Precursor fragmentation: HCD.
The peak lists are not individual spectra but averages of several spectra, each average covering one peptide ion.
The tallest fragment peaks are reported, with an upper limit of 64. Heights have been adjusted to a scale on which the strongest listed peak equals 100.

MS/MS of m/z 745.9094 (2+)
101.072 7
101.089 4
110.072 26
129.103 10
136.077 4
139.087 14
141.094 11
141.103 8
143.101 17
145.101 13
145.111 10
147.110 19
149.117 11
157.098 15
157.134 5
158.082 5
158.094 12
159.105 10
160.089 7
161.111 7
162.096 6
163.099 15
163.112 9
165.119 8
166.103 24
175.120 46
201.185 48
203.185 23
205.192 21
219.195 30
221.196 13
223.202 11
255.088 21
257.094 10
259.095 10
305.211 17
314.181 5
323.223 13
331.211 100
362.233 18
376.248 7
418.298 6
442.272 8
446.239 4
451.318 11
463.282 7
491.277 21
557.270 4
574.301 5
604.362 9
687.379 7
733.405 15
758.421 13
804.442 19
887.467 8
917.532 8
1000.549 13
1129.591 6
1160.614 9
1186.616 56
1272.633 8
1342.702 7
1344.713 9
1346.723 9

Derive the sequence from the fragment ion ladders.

At charge 2+, a precursor m/z of 745.9094 gives a neutral mass of 1489.804 Da.

y series, C-terminal residue first, counted from water plus a proton (19.018):
y1 175.120: +156.102 = R
y 331.211: +156.091 = a gap consistent with R, or G + V
y 446.239: +115.028 = D
y 574.301: +128.062 = Q
y 687.379: +113.078 = L/I
y 758.421: +71.042 = A
y 887.467: +129.046 = E
y 1000.549: +113.082 = L/I
y 1129.591: +129.042 = E
Last y ion to whole peptide (MH+): 361.22 = G with the terminal +304.21

Stepping through the b ions from the N-terminus, beginning from a proton (1.007):
b1 362.233: +361.226 = G with the terminal +304.21
b2 491.277: +129.044 = E
b3 604.362: +113.085 = L/I
b4 733.405: +129.043 = E
b5 804.442: +71.037 = A
b6 917.532: +113.090 = L/I
b8 1160.614: +243.082 = a gap consistent with D + Q, or E + N, or G + W
Last b ion to MH+ minus water: 312.19 = a gap consistent with R + R

That gives (itraq8)-GELEALQD<156.091>R; these steps do not settle the rest. L is written for L/I.

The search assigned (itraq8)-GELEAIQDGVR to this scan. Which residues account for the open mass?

156.091: GV, 156.090 by calculation
Its calculated mass is 1489.804 Da, and the precursor gives 1489.804.

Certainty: 99%
Identified fragments: imm. Q (101.07), y1-NH3 (158.09), y1 (175.12), intact tag (305.21), y3-NH3 (314.18), y3 (331.21), b1 (362.23), y4 (446.24), a2 (463.28), b2 (491.28), y5-NH3 (557.27), y5 (574.30), b3 (604.36), y6 (687.38), b4 (733.41), y7 (758.42), b5 (804.44), y8 (887.47), b6 (917.53), y9 (1000.55), y10 (1129.59), b8 (1160.61)